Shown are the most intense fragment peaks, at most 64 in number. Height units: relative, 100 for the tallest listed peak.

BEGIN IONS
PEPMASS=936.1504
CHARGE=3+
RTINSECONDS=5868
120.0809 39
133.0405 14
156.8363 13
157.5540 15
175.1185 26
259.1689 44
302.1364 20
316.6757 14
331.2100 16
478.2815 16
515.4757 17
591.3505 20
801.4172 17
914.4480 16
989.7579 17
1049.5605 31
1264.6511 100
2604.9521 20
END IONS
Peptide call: TAELSDSVGEILDVISQTEEVLFGVR
Confidence: probable, 90%
Mods: none
Calculated monoisotopic mass: 2805.4284 Da
Explained intensity: 59%
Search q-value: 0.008
Source protein: Dendrin (DDN, O94850)
Position in protein: 673-698
Organism: Homo sapiens
Neutral mass: 2805.429 Da
Matched peaks:
Imm-F: 120.0809
y1: 175.1185
b3: 302.1364
y3: 331.2100
y4: 478.2815
y5: 591.3505
y9: 1049.5605
y11: 1264.6511

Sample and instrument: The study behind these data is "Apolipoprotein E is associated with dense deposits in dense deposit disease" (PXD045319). Species sampled: Homo sapiens. Sample conditions: material: laser-microdissected glomeruli (FFPE kidney biopsy). The protease used was trypsin.